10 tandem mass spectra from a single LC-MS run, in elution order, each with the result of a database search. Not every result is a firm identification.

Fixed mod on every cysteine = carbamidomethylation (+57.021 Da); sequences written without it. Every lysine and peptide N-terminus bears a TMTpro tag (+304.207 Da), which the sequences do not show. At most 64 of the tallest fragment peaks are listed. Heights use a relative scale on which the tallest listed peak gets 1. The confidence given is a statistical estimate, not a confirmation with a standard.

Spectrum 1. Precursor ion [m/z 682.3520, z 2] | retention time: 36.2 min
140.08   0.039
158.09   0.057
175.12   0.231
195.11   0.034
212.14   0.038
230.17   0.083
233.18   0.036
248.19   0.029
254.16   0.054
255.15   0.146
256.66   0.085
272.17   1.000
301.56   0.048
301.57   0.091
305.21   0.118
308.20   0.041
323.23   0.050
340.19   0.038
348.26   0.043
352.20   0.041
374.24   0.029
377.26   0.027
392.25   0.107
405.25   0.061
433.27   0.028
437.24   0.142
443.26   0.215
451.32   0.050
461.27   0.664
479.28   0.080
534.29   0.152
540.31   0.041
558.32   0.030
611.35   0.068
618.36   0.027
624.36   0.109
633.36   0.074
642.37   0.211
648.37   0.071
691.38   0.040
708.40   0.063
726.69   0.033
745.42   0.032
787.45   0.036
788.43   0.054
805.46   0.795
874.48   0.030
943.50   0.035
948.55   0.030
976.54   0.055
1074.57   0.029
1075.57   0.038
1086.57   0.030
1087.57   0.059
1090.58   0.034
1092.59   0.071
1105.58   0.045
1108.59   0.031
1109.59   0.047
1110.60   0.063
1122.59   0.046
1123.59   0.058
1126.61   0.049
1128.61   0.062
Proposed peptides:
1. SS(+79.97)PPPLEPR - near certain, 99%
Ions assigned:
140.08   0.039 ?
158.09   0.057 y1-NH3
175.12   0.231 y1
195.11   0.034 PP internal
212.14   0.038 ?
230.17   0.083 ?
233.18   0.036 ?
248.19   0.029 ?
254.16   0.054 y2-H2O
255.15   0.146 y2-NH3
256.66   0.085 ?
272.17   1.000 y2
301.56   0.048 ?
301.57   0.091 ?
305.21   0.118 whole tag
308.20   0.041 PPL internal
323.23   0.050 ?
340.19   0.038 PLE internal
348.26   0.043 ?
352.20   0.041 ?
374.24   0.029 ?
377.26   0.027 ?
392.25   0.107 b1
405.25   0.061 PPPL internal
433.27   0.028 ?
437.24   0.142 PPLE internal
443.26   0.215 ?
451.32   0.050 ?
461.27   0.664 b2-H3PO4
479.28   0.080 ?
534.29   0.152 PPPLE internal
540.31   0.041 ?
558.32   0.030 b3-H3PO4
611.35   0.068 y5
618.36   0.027 ?
624.36   0.109 ?
633.36   0.074 p-H3PO4++
642.37   0.211 ?
648.37   0.071 ?
691.38   0.040 y6-NH3
708.40   0.063 y6
726.69   0.033 ?
745.42   0.032 ?
787.45   0.036 y7-H2O
788.43   0.054 y7-NH3
805.46   0.795 y7
874.48   0.030 y8-H3PO4
943.50   0.035 ?
948.55   0.030 ?
976.54   0.055 ?
1074.57   0.029 ?
1075.57   0.038 ?
1086.57   0.030 ?
1087.57   0.059 ?
1090.58   0.034 ?
1092.59   0.071 ?
1105.58   0.045 ?
1108.59   0.031 ?
1109.59   0.047 ?
1110.60   0.063 ?
1122.59   0.046 ?
1123.59   0.058 ?
1126.61   0.049 ?
1128.61   0.062 ?

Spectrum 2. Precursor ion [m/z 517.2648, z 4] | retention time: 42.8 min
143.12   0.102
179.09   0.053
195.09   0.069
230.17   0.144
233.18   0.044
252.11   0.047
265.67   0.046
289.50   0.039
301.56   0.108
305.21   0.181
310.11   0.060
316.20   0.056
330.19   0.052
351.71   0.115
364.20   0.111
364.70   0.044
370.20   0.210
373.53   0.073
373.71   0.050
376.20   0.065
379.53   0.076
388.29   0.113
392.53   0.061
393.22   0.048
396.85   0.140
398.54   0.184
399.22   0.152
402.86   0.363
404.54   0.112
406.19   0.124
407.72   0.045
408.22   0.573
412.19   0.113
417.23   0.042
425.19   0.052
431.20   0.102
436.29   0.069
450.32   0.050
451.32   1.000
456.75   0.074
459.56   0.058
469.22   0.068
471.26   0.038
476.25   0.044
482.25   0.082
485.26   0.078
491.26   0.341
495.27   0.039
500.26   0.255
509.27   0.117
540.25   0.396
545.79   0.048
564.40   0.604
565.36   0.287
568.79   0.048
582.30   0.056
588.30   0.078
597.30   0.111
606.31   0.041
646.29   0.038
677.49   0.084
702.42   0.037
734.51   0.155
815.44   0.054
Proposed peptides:
1. S(+79.97)RESSPS(+79.97)HGLLK - likely, 80%
2. S(+79.97)RESS(+79.97)PSHGLLK - long shot, 15%
Ions assigned for the first candidate:
143.12   0.102 ?
179.09   0.053 ?
195.09   0.069 ?
230.17   0.144 ?
233.18   0.044 ?
252.11   0.047 ?
265.67   0.046 b2-H3PO4++
289.50   0.039 ?
301.56   0.108 ?
305.21   0.181 whole tag
310.11   0.060 ?
316.20   0.056 ?
330.19   0.052 b3-H3PO4++
351.71   0.115 ?
364.20   0.111 ?
364.70   0.044 ?
370.20   0.210 ?
373.53   0.073 ?
373.71   0.050 b4-H3PO4++
376.20   0.065 ?
379.53   0.076 ?
388.29   0.113 ?
392.53   0.061 ?
393.22   0.048 ?
396.85   0.140 ?
398.54   0.184 ?
399.22   0.152 ?
402.86   0.363 ?
404.54   0.112 ?
406.19   0.124 ?
407.72   0.045 ?
408.22   0.573 y8+++
412.19   0.113 ?
417.23   0.042 b5-H3PO4++
425.19   0.052 ?
431.20   0.102 ?
436.29   0.069 y5++
450.32   0.050 ?
451.32   1.000 y1
456.75   0.074 ?
459.56   0.058 ?
469.22   0.068 ?
471.26   0.038 ?
476.25   0.044 ?
482.25   0.082 ?
485.26   0.078 ?
491.26   0.341 ?
495.27   0.039 ?
500.26   0.255 ?
509.27   0.117 ?
540.25   0.396 ?
545.79   0.048 ?
564.40   0.604 y2
565.36   0.287 ?
568.79   0.048 ?
582.30   0.056 ?
588.30   0.078 ?
597.30   0.111 ?
606.31   0.041 ?
646.29   0.038 b9-H3PO4++
677.49   0.084 y3
702.42   0.037 ?
734.51   0.155 y4
815.44   0.054 ?

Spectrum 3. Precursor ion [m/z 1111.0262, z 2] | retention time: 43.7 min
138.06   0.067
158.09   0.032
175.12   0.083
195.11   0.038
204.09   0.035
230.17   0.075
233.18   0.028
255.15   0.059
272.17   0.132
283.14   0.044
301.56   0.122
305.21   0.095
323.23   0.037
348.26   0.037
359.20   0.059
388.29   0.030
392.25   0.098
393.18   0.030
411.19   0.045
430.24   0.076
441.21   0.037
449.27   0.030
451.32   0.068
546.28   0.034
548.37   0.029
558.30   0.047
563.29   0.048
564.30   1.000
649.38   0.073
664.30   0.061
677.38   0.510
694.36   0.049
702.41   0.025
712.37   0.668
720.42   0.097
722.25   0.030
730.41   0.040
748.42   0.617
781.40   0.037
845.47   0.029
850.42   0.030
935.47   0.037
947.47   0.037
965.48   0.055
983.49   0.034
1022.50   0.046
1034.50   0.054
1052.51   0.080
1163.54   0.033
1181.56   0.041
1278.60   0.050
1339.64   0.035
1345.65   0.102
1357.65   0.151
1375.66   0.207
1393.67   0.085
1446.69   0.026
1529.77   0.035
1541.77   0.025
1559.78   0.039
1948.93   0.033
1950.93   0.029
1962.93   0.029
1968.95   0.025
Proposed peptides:
1. SGDLAPPESPSS(+79.97)PGQASPR - toss-up, 55%
2. SGDLAPPES(+79.97)PSSPGQASPR - toss-up, 45%
Ions assigned for the first candidate:
138.06   0.067 ?
158.09   0.032 y1-NH3
175.12   0.083 y1
195.11   0.038 PP internal
204.09   0.035 ?
230.17   0.075 ?
233.18   0.028 ?
255.15   0.059 y2-NH3
272.17   0.132 y2
283.14   0.044 PGQ internal
301.56   0.122 ?
305.21   0.095 whole tag
323.23   0.037 ?
348.26   0.037 ?
359.20   0.059 y3
388.29   0.030 ?
392.25   0.098 b1
393.18   0.030 ?
411.19   0.045 PPES internal
430.24   0.076 y4
441.21   0.037 PGQAS internal
449.27   0.030 b2
451.32   0.068 ?
546.28   0.034 b3-H2O
548.37   0.029 ?
558.30   0.047 y5
563.29   0.048 ?
564.30   1.000 b3
649.38   0.073 a4
664.30   0.061 ?
677.38   0.510 b4
694.36   0.049 y7-H2O
702.41   0.025 ?
712.37   0.668 y7
720.42   0.097 a5
722.25   0.030 ?
730.41   0.040 b5-H2O
748.42   0.617 b5
781.40   0.037 y8-H3PO4
845.47   0.029 b6
850.42   0.030 ?
935.47   0.037 ?
947.47   0.037 ?
965.48   0.055 y10-H3PO4
983.49   0.034 ?
1022.50   0.046 ?
1034.50   0.054 ?
1052.51   0.080 y11-H3PO4
1163.54   0.033 ?
1181.56   0.041 y12-H3PO4
1278.60   0.050 y13-H3PO4
1339.64   0.035 ?
1345.65   0.102 ?
1357.65   0.151 ?
1375.66   0.207 y14-H3PO4
1393.67   0.085 ?
1446.69   0.026 y15-H3PO4
1529.77   0.035 ?
1541.77   0.025 ?
1559.78   0.039 y16-H3PO4
1948.93   0.033 ?
1950.93   0.029 ?
1962.93   0.029 ?
1968.95   0.025 ?

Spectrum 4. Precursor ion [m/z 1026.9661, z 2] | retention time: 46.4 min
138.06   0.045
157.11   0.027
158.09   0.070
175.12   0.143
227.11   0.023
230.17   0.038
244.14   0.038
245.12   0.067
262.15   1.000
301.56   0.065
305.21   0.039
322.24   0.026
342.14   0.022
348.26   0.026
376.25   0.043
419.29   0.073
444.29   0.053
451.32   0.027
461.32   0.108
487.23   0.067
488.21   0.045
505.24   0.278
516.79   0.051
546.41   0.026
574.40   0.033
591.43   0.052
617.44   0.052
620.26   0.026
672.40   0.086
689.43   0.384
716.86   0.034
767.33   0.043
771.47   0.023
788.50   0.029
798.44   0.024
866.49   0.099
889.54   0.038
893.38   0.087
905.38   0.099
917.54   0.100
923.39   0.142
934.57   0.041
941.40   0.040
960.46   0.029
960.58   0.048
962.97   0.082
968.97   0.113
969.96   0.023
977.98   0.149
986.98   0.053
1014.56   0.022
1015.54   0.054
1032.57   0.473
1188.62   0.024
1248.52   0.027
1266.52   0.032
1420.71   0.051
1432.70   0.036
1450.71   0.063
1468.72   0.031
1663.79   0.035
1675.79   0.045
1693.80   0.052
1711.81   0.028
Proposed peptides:
1. RLDVEDSS(+79.97)FDQDSR - likely, 80%
2. RLDVEDS(+79.97)SFDQDSR - long shot, 20%
Ions assigned for the first candidate:
138.06   0.045 ?
157.11   0.027 y1-H2O
158.09   0.070 y1-NH3
175.12   0.143 y1
227.11   0.023 ?
230.17   0.038 ?
244.14   0.038 y2-H2O
245.12   0.067 y2-NH3
262.15   1.000 y2
301.56   0.065 ?
305.21   0.039 whole tag
322.24   0.026 ?
342.14   0.022 ?
348.26   0.026 ?
376.25   0.043 ?
419.29   0.073 ?
444.29   0.053 ?
451.32   0.027 ?
461.32   0.108 b1
487.23   0.067 y4-H2O
488.21   0.045 y4-NH3
505.24   0.278 y4
516.79   0.051 ?
546.41   0.026 a2
574.40   0.033 b2
591.43   0.052 ?
617.44   0.052 ?
620.26   0.026 y5
672.40   0.086 b3-NH3
689.43   0.384 b3
716.86   0.034 ?
767.33   0.043 y6
771.47   0.023 b4-NH3
788.50   0.029 b4
798.44   0.024 ?
866.49   0.099 ?
889.54   0.038 a5
893.38   0.087 ?
905.38   0.099 ?
917.54   0.100 b5
923.39   0.142 y8-H3PO4
934.57   0.041 ?
941.40   0.040 ?
960.46   0.029 ?
960.58   0.048 ?
962.97   0.082 ?
968.97   0.113 ?
969.96   0.023 ?
977.98   0.149 p-H3PO4++
986.98   0.053 ?
1014.56   0.022 b6-H2O
1015.54   0.054 b6-NH3
1032.57   0.473 b6
1188.62   0.024 b8-H3PO4
1248.52   0.027 ?
1266.52   0.032 y11-H3PO4
1420.71   0.051 ?
1432.70   0.036 ?
1450.71   0.063 b10-H3PO4
1468.72   0.031 ?
1663.79   0.035 ?
1675.79   0.045 ?
1693.80   0.052 b12-H3PO4
1711.81   0.028 ?

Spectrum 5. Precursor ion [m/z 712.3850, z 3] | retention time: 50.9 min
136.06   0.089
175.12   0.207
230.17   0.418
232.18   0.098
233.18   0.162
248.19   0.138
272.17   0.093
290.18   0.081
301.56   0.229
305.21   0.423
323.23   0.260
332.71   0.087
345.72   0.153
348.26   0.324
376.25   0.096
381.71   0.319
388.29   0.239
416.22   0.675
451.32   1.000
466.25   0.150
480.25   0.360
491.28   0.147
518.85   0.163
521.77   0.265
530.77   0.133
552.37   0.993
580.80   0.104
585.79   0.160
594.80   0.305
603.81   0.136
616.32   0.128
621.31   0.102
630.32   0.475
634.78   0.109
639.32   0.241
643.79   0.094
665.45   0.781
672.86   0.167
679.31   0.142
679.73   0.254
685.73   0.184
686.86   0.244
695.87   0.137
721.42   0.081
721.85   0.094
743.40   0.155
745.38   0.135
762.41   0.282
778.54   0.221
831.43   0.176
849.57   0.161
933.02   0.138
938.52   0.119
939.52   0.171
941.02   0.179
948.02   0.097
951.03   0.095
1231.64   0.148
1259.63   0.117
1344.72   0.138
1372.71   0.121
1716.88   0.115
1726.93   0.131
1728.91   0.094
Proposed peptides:
1. GERDS(+79.97)QTQAILTK - near certain, 99%
Ions assigned:
136.06   0.089 ?
175.12   0.207 ?
230.17   0.418 ?
232.18   0.098 ?
233.18   0.162 ?
248.19   0.138 ?
272.17   0.093 ?
290.18   0.081 ?
301.56   0.229 ?
305.21   0.423 whole tag
323.23   0.260 ?
332.71   0.087 ?
345.72   0.153 ?
348.26   0.324 ?
376.25   0.096 ?
381.71   0.319 b4++
388.29   0.239 ?
416.22   0.675 b5-H3PO4++
451.32   1.000 y1
466.25   0.150 ?
480.25   0.360 b6-H3PO4++
491.28   0.147 b2
518.85   0.163 ?
521.77   0.265 ?
530.77   0.133 b7-H3PO4++
552.37   0.993 y2
580.80   0.104 ?
585.79   0.160 ?
594.80   0.305 b8-H3PO4++
603.81   0.136 ?
616.32   0.128 ?
621.31   0.102 ?
630.32   0.475 b9-H3PO4++
634.78   0.109 b8-H2O++
639.32   0.241 ?
643.79   0.094 b8++
665.45   0.781 y3
672.86   0.167 ?
679.31   0.142 b9++
679.73   0.254 p-H3PO4+++
685.73   0.184 ?
686.86   0.244 b10-H3PO4++
695.87   0.137 ?
721.42   0.081 ?
721.85   0.094 ?
743.40   0.155 b11-H3PO4++
745.38   0.135 b4-NH3
762.41   0.282 b4
778.54   0.221 y4
831.43   0.176 b5-H3PO4
849.57   0.161 y5
933.02   0.138 ?
938.52   0.119 ?
939.52   0.171 ?
941.02   0.179 ?
948.02   0.097 ?
951.03   0.095 ?
1231.64   0.148 ?
1259.63   0.117 b9-H3PO4
1344.72   0.138 ?
1372.71   0.121 b10-H3PO4
1716.88   0.115 ?
1726.93   0.131 ?
1728.91   0.094 ?

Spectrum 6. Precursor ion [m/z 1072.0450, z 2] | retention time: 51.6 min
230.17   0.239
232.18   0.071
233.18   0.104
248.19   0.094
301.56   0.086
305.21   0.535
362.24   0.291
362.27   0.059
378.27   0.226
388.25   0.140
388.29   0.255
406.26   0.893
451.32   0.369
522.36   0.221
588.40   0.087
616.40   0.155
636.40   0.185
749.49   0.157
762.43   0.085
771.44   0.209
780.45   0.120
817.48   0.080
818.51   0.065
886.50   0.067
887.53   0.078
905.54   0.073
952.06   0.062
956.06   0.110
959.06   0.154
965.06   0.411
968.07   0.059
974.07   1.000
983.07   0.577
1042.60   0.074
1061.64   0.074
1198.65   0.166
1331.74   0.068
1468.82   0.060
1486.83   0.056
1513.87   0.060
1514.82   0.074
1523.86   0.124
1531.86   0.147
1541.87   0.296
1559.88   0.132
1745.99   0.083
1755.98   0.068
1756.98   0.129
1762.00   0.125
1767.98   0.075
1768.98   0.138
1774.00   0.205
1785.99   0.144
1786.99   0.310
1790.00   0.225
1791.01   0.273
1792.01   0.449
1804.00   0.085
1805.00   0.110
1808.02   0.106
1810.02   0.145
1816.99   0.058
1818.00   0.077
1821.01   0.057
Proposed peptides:
1. TPLSNS(+79.97)RSS(+79.97)LNAK - likely, 70%
2. TPLSNS(+79.97)RS(+79.97)SLNAK - long shot, 15%
3. TPLS(+79.97)NSRSS(+79.97)LNAK - long shot, 5%
Ions assigned for the first candidate:
230.17   0.239 ?
232.18   0.071 ?
233.18   0.104 ?
248.19   0.094 ?
301.56   0.086 ?
305.21   0.535 whole tag
362.24   0.291 ?
362.27   0.059 ?
378.27   0.226 a1
388.25   0.140 ?
388.29   0.255 ?
406.26   0.893 b1
451.32   0.369 y1
522.36   0.221 y2
588.40   0.087 a3
616.40   0.155 b3
636.40   0.185 y3
749.49   0.157 y4
762.43   0.085 ?
771.44   0.209 ?
780.45   0.120 ?
817.48   0.080 b5
818.51   0.065 y5-H3PO4
886.50   0.067 b6-H3PO4
887.53   0.078 ?
905.54   0.073 y6-H3PO4
952.06   0.062 ?
956.06   0.110 ?
959.06   0.154 ?
965.06   0.411 ?
968.07   0.059 ?
974.07   1.000 ?
983.07   0.577 ?
1042.60   0.074 b7-H3PO4
1061.64   0.074 y7-H3PO4
1198.65   0.166 ?
1331.74   0.068 ?
1468.82   0.060 ?
1486.83   0.056 ?
1513.87   0.060 ?
1514.82   0.074 ?
1523.86   0.124 ?
1531.86   0.147 ?
1541.87   0.296 ?
1559.88   0.132 ?
1745.99   0.083 ?
1755.98   0.068 ?
1756.98   0.129 ?
1762.00   0.125 ?
1767.98   0.075 ?
1768.98   0.138 ?
1774.00   0.205 ?
1785.99   0.144 ?
1786.99   0.310 ?
1790.00   0.225 ?
1791.01   0.273 ?
1792.01   0.449 ?
1804.00   0.085 ?
1805.00   0.110 ?
1808.02   0.106 ?
1810.02   0.145 ?
1816.99   0.058 ?
1818.00   0.077 ?
1821.01   0.057 ?

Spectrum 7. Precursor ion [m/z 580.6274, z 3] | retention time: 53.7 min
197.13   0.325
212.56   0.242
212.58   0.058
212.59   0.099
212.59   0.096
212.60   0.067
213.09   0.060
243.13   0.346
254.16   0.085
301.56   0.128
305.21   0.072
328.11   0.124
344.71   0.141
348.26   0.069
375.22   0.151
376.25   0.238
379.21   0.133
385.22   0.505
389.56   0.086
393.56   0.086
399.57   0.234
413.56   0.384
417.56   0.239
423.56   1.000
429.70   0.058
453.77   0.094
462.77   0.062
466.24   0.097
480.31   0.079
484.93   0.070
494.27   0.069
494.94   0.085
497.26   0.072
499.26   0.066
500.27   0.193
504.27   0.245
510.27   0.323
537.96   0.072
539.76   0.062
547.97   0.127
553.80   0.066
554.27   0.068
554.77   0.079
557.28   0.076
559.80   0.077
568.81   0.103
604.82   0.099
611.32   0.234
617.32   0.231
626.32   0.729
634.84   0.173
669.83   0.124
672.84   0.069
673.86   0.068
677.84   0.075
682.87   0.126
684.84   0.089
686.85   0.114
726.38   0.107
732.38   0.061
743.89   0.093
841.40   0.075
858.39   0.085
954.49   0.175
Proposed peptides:
1. ASS(+79.97)RPRPDDLEI - toss-up, 50%
2. AS(+79.97)SRPRPDDLEI - toss-up, 40%
Ions assigned for the first candidate:
197.13   0.325 ?
212.56   0.242 ?
212.58   0.058 ?
212.59   0.099 ?
212.59   0.096 ?
212.60   0.067 ?
213.09   0.060 ?
243.13   0.346 y2-H2O
254.16   0.085 ?
301.56   0.128 ?
305.21   0.072 whole tag
328.11   0.124 PDD internal
344.71   0.141 b4-H3PO4++
348.26   0.069 a1
375.22   0.151 ?
376.25   0.238 b1
379.21   0.133 ?
385.22   0.505 ?
389.56   0.086 ?
393.56   0.086 ?
399.57   0.234 ?
413.56   0.384 ?
417.56   0.239 ?
423.56   1.000 ?
429.70   0.058 ?
453.77   0.094 ?
462.77   0.062 ?
466.24   0.097 PRPD internal
480.31   0.079 ?
484.93   0.070 ?
494.27   0.069 ?
494.94   0.085 ?
497.26   0.072 ?
499.26   0.066 ?
500.27   0.193 ?
504.27   0.245 ?
510.27   0.323 ?
537.96   0.072 ?
539.76   0.062 ?
547.97   0.127 p-H3PO4+++
553.80   0.066 ?
554.27   0.068 ?
554.77   0.079 ?
557.28   0.076 ?
559.80   0.077 ?
568.81   0.103 b7++
604.82   0.099 ?
611.32   0.234 ?
617.32   0.231 ?
626.32   0.729 b8++
634.84   0.173 b9-H3PO4++
669.83   0.124 ?
672.84   0.069 ?
673.86   0.068 ?
677.84   0.075 ?
682.87   0.126 ?
684.84   0.089 ?
686.85   0.114 ?
726.38   0.107 ?
732.38   0.061 ?
743.89   0.093 ?
841.40   0.075 ?
858.39   0.085 ?
954.49   0.175 y8

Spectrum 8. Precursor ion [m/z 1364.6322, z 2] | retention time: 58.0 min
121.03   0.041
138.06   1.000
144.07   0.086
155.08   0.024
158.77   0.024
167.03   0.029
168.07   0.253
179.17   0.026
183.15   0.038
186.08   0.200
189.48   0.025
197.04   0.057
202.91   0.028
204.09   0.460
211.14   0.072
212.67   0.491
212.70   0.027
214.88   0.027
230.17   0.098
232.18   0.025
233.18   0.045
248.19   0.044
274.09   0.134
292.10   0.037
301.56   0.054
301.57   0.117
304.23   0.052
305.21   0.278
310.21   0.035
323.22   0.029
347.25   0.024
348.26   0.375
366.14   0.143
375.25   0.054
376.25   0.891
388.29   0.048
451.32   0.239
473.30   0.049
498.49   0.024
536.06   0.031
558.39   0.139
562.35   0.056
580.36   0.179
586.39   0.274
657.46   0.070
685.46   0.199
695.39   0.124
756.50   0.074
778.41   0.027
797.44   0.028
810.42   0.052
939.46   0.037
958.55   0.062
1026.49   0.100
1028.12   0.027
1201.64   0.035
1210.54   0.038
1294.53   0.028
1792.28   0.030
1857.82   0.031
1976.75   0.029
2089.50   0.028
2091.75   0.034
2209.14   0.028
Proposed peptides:
1. APLVASDSSSSGGS(+79.97)DSEDDEK - toss-up, 50%
2. APLVASDS(+79.97)SSSGGSDSEDDEK - long shot, 10%
3. APLVASDSSS(+79.97)SGGSDSEDDEK - long shot, 10%
4. APLVASDSSSS(+79.97)GGSDSEDDEK - long shot, 10%
Ions assigned for the first candidate:
121.03   0.041 ?
138.06   1.000 ?
144.07   0.086 ?
155.08   0.024 ?
158.77   0.024 ?
167.03   0.029 ?
168.07   0.253 ?
179.17   0.026 ?
183.15   0.038 ?
186.08   0.200 ?
189.48   0.025 ?
197.04   0.057 ?
202.91   0.028 ?
204.09   0.460 ?
211.14   0.072 ?
212.67   0.491 ?
212.70   0.027 ?
214.88   0.027 ?
230.17   0.098 ?
232.18   0.025 ?
233.18   0.045 ?
248.19   0.044 ?
274.09   0.134 ?
292.10   0.037 ?
301.56   0.054 ?
301.57   0.117 ?
304.23   0.052 ?
305.21   0.278 whole tag
310.21   0.035 PLV internal
323.22   0.029 ?
347.25   0.024 ?
348.26   0.375 a1
366.14   0.143 ?
375.25   0.054 ?
376.25   0.891 b1
388.29   0.048 ?
451.32   0.239 y1
473.30   0.049 b2
498.49   0.024 ?
536.06   0.031 ?
558.39   0.139 a3
562.35   0.056 y2-H2O
580.36   0.179 y2
586.39   0.274 b3
657.46   0.070 a4
685.46   0.199 b4
695.39   0.124 y3
756.50   0.074 b5
778.41   0.027 ?
797.44   0.028 ?
810.42   0.052 y4
939.46   0.037 y5
958.55   0.062 b7
1026.49   0.100 y6
1028.12   0.027 ?
1201.64   0.035 b10-H2O
1210.54   0.038 y8-H3PO4
1294.53   0.028 ?
1792.28   0.030 ?
1857.82   0.031 ?
1976.75   0.029 ?
2089.50   0.028 ?
2091.75   0.034 ?
2209.14   0.028 ?

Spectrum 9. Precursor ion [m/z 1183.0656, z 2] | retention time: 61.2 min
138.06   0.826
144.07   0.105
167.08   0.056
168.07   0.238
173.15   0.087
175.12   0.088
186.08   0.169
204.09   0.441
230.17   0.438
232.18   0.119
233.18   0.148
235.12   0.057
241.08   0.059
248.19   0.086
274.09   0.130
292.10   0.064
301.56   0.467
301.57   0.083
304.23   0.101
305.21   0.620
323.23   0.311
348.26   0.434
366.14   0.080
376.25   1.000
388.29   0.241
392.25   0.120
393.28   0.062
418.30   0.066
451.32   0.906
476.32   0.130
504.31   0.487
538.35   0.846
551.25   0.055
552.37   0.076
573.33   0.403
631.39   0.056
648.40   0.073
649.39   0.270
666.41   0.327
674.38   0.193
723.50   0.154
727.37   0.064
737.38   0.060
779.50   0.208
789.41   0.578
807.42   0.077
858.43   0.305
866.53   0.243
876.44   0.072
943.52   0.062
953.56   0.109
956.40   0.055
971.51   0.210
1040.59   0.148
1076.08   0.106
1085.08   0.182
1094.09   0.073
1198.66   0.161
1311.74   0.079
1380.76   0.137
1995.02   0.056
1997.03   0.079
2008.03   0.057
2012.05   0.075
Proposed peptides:
1. AQS(+79.97)TDS(+79.97)LGTSSSLQSK - very likely, 85%
2. AQST(+79.97)DS(+79.97)LGTSSSLQSK - long shot, 15%
Ions assigned for the first candidate:
138.06   0.826 ?
144.07   0.105 ?
167.08   0.056 ?
168.07   0.238 ?
173.15   0.087 ?
175.12   0.088 ?
186.08   0.169 ?
204.09   0.441 ?
230.17   0.438 ?
232.18   0.119 ?
233.18   0.148 ?
235.12   0.057 ?
241.08   0.059 ?
248.19   0.086 ?
274.09   0.130 ?
292.10   0.064 ?
301.56   0.467 ?
301.57   0.083 ?
304.23   0.101 ?
305.21   0.620 whole tag
323.23   0.311 ?
348.26   0.434 a1
366.14   0.080 ?
376.25   1.000 b1
388.29   0.241 ?
392.25   0.120 ?
393.28   0.062 ?
418.30   0.066 ?
451.32   0.906 y1
476.32   0.130 a2
504.31   0.487 b2
538.35   0.846 y2
551.25   0.055 ?
552.37   0.076 ?
573.33   0.403 b3-H3PO4
631.39   0.056 ?
648.40   0.073 y3-H2O
649.39   0.270 y3-NH3
666.41   0.327 y3
674.38   0.193 b4-H3PO4
723.50   0.154 ?
727.37   0.064 ?
737.38   0.060 ?
779.50   0.208 y4
789.41   0.578 b5-H3PO4
807.42   0.077 ?
858.43   0.305 ?
866.53   0.243 y5
876.44   0.072 ?
943.52   0.062 ?
953.56   0.109 y6
956.40   0.055 b6-H3PO4
971.51   0.210 ?
1040.59   0.148 y7
1076.08   0.106 ?
1085.08   0.182 ?
1094.09   0.073 ?
1198.66   0.161 y9
1311.74   0.079 y10
1380.76   0.137 y11-H3PO4
1995.02   0.056 ?
1997.03   0.079 ?
2008.03   0.057 ?
2012.05   0.075 ?

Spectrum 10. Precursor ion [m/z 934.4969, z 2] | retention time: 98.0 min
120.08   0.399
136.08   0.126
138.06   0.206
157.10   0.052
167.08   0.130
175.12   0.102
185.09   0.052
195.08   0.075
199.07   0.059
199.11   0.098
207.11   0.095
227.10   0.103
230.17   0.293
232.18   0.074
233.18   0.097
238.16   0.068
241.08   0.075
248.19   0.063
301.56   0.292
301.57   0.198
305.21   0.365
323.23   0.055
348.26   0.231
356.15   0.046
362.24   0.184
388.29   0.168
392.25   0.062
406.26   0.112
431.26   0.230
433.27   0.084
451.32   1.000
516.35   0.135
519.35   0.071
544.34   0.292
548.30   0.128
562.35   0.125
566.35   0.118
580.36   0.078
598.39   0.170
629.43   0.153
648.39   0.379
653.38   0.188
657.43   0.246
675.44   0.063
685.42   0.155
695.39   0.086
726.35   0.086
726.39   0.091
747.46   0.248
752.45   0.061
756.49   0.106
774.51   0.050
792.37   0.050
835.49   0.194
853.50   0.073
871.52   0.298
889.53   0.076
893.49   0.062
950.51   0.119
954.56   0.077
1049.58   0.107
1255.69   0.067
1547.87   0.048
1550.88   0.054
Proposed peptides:
1. GS(+79.97)LIVDM(+15.99)VSDK - very likely, 90%
Ions assigned:
120.08   0.399 ?
136.08   0.126 ?
138.06   0.206 ?
157.10   0.052 ?
167.08   0.130 ?
175.12   0.102 ?
185.09   0.052 ?
195.08   0.075 ?
199.07   0.059 ?
199.11   0.098 ?
207.11   0.095 ?
227.10   0.103 ?
230.17   0.293 ?
232.18   0.074 ?
233.18   0.097 ?
238.16   0.068 ?
241.08   0.075 ?
248.19   0.063 ?
301.56   0.292 ?
301.57   0.198 ?
305.21   0.365 whole tag
323.23   0.055 ?
348.26   0.231 ?
356.15   0.046 ?
362.24   0.184 b1
388.29   0.168 ?
392.25   0.062 ?
406.26   0.112 ?
431.26   0.230 b2-H3PO4
433.27   0.084 ?
451.32   1.000 y1
516.35   0.135 ?
519.35   0.071 ?
544.34   0.292 b3-H3PO4
548.30   0.128 ?
562.35   0.125 ?
566.35   0.118 y2
580.36   0.078 ?
598.39   0.170 ?
629.43   0.153 ?
648.39   0.379 ?
653.38   0.188 y3
657.43   0.246 b4-H3PO4
675.44   0.063 ?
685.42   0.155 ?
695.39   0.086 ?
726.35   0.086 ?
726.39   0.091 ?
747.46   0.248 ?
752.45   0.061 y4
756.49   0.106 b5-H3PO4
774.51   0.050 ?
792.37   0.050 ?
835.49   0.194 y5-CH4SO
853.50   0.073 ?
871.52   0.298 b6-H3PO4
889.53   0.076 ?
893.49   0.062 ?
950.51   0.119 y6-CH4SO
954.56   0.077 ?
1049.58   0.107 y7-CH4SO
1255.69   0.067 ?
1547.87   0.048 ?
1550.88   0.054 ?

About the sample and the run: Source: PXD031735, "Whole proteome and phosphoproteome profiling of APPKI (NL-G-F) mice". Sample source (organism): Mus musculus. The sample: material: brain. The protease used was trypsin. Peptides were fragmented with HCD and the spectra were recorded on Q Exactive HF.